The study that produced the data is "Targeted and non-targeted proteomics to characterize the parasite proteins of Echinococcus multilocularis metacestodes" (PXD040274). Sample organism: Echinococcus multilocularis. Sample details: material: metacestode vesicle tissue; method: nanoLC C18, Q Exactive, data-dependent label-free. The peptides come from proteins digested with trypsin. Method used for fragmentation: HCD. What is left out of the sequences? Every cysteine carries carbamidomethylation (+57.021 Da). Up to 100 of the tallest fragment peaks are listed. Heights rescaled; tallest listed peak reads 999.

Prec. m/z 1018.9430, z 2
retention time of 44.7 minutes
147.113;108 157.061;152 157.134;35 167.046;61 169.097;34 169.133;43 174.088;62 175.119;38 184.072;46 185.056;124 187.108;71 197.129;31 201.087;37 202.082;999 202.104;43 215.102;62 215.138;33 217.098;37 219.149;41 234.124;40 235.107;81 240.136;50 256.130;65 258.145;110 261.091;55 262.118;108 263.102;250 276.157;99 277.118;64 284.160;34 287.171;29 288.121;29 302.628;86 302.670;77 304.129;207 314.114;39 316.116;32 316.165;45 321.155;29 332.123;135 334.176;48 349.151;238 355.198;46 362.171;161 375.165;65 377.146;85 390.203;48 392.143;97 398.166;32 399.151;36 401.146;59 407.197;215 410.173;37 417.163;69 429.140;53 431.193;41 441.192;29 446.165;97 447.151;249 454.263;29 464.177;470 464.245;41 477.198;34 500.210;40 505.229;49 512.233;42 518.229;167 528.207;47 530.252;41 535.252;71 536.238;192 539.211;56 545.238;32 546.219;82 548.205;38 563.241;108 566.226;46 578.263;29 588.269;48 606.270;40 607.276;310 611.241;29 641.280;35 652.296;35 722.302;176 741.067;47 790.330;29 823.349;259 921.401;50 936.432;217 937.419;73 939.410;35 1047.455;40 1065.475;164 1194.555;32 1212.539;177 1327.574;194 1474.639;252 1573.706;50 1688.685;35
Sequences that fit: {"SNFDVFDFELTDAEMEK": "99%"}
Calculated mass: 2035.8721 Da
Precursor error: -0.3 ppm
Explained intensity: 75%
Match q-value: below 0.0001
Residues the ladder does not order: S1-N2
Fragment annotation: 202.082 (b2), 464.177 (b4), 607.276 (y5), 823.349 (y7), 1474.639 (y12), 263.102 (internal FD), 447.151 (b4-NH3), 349.151 (b3), 936.432 (y8), 407.197 (y3), 1327.574 (y11), 536.238 (y4), 1212.539 (y10), 722.302 (y6), 518.229 (y4-H2O), 1065.475 (y9), 362.171 (internal FDV), 332.123 (b3-NH3), 185.056 (b2-NH3), 258.145 (y2-H2O), 262.118 (internal NF), 563.241 (b5), 147.113 (y1), 276.157 (y2), 446.165 (b4-H2O), 392.143 (internal DFE), 377.146 (internal NFD), 546.219 (b5-NH3), 235.107 (internal FD-CO), 535.252 (a5), 187.108 (internal DV-CO), 417.163 (internal TDAE), 277.118 (internal FE), 174.088 (a2), 215.102 (internal DV), 539.211 (internal FDFE), 261.091 (internal EM), 1573.706 (y13), 505.229 (internal DFEL), 390.203 (internal FEL), 184.072 (b2-H2O), 1047.455 (y9-H2O), 234.124 (internal NF-CO), 410.173 (internal FDF), 201.087 (internal AE), 477.198 (internal DVFD), 215.138 (internal LT), 545.238 (b5-H2O), 316.116 (internal DAE), 197.129 (internal LT-H2O), 288.121 (internal TDA), 321.155 (a3)